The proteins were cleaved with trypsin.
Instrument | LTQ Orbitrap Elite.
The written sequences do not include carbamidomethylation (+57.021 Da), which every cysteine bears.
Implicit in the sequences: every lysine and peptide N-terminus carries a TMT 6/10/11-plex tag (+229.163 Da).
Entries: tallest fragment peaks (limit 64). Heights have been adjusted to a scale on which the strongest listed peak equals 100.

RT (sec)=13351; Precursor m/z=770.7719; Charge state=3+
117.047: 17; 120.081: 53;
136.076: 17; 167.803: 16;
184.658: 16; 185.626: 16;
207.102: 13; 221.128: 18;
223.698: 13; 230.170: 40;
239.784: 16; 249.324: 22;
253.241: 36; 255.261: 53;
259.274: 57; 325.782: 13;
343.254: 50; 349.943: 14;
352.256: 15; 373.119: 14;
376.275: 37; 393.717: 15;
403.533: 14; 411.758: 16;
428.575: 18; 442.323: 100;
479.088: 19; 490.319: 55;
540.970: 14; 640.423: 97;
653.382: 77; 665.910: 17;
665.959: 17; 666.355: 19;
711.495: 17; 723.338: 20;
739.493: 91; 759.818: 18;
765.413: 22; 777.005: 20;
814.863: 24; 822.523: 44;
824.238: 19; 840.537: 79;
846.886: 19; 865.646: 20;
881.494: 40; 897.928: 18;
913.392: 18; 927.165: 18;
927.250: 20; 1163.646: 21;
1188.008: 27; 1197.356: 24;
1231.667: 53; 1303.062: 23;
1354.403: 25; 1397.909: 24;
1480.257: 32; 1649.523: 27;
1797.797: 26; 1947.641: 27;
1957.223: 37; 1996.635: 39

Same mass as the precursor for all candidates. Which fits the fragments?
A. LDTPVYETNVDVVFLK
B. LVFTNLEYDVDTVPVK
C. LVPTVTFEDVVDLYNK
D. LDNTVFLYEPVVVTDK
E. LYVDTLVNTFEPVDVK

The answer is C.

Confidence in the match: confident, 99%
Ions assigned: 120.081 immonium F; 136.076 immonium Y; 230.170 intact tag; 343.254 b1; 376.275 y1; 442.323 b2; 490.319 y2; 640.423 b4; 653.382 y3; 711.495 a5; 739.493 b5; 822.523 b6-18; 840.537 b6; 881.494 y5; 1231.667 b9